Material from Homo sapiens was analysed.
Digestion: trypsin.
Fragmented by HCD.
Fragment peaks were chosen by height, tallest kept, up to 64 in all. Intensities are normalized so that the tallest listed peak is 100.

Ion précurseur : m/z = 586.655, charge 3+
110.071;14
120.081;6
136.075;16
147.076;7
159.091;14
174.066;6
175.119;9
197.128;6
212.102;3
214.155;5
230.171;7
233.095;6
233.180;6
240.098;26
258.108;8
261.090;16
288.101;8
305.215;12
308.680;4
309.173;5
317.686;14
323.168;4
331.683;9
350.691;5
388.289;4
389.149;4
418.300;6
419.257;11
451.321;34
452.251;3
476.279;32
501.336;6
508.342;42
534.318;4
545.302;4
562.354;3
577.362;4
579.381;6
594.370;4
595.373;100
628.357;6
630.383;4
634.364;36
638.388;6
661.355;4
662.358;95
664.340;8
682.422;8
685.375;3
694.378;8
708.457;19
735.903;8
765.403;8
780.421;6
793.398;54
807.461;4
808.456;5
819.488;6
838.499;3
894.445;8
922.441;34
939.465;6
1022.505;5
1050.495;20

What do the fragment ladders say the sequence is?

The neutral mass calculated from the precursor m/z 586.655 and charge 3+ is 1756.943 Da.

y series, reading in from the C-terminus, initial value water plus a proton (19.018):
y1 451.321: +432.303 = K(+304.21)
y2 508.342: +57.021 = G
y3 595.373: +87.031 = S
y4 708.457: +113.084 = L/I
Mass difference, last y ion to MH+: 1049.49 = a gap, left open

The b ladder begins at 1.007 (a proton) and is read from the N-terminus:
b1 419.257: +418.250 = N with the terminal +304.21
b2 476.279: +57.022 = G
b3 662.358: +186.079 = W
b4 793.398: +131.040 = M
b5 922.441: +129.043 = E
b6 1050.495: +128.054 = Q

The spectrum matches (tmtpro)-NGWMEQISGK(tmtpro), whose calculated mass is 1756.943 Da. Caveat: nothing in these steps tells L from I.

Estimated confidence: 99%
Marked peaks:
159.091,immonium W
233.095,internal ME-CO
240.098,internal EQ-H2O
258.108,internal EQ
261.090,internal ME
305.215,tag ion
389.149,internal MEQ
419.257,b(1)
451.321,y(1)
476.279,b(2)
508.342,y(2)
577.362,y(3)-H2O
595.373,y(3)
634.364,a(3)
662.358,b(3)
708.457,y(4)
765.403,a(4)
793.398,b(4)
819.488,y(5)-NH3
894.445,a(5)
922.441,b(5)
1022.505,a(6)
1050.495,b(6)